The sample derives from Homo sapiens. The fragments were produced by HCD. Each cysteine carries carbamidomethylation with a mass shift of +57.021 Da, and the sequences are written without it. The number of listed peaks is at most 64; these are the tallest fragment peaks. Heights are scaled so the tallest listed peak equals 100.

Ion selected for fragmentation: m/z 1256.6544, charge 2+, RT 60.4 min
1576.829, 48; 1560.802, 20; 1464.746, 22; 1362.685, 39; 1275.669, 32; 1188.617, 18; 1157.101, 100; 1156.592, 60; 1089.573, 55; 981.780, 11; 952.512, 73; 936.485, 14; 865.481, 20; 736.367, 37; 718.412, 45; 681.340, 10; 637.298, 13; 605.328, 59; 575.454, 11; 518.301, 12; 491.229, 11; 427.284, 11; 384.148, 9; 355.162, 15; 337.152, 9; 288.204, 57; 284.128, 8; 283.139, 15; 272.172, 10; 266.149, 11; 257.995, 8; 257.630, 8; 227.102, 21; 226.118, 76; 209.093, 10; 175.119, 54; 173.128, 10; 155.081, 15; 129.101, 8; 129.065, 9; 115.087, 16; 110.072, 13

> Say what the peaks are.
175.119 (y1 +R), 288.204 (y2 +L), 518.301 (y4 +TE), 605.328 (y5 +S), 718.412 (y6 +L), 865.481 (y7 +F), 952.512 (y8 +S), 1089.573 (y9 +H), 1275.669 (y11 +SV), 1362.685 (y12 +S), 1576.829 (y14 +LT), 1156.592 (y21 2+), 936.485 (b9), 1560.802 (b15), 173.128 (a2), 155.081 (GP internal), 209.093 (PE-H2O internal), 226.118 (PQ internal), 227.102 (PE internal), 283.139 (PQG internal), 337.152 (PEQ-H2O internal), 355.162 (PEQ internal), 637.298 (PQGPEQ internal), 110.072 (imm(H)), 1157.101 (y21 2+ isotope)

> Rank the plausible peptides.
  SLPQGPEQVLTSSVHSFLSTELR: firm, 99%

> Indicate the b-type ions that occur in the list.
b9 and b15.

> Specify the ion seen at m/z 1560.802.
The ion observed at m/z 1560.802 is b15. It represents the first 15 residues (SLPQGPEQVLTSSVH), charge 1+.

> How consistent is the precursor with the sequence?
Computed m/z 1256.6557, giving -1.1 ppm error.

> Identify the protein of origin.
KN motif and ankyrin repeat domain-containing protein 4 (KANK4, Q5T7N3), residues 478 to 500.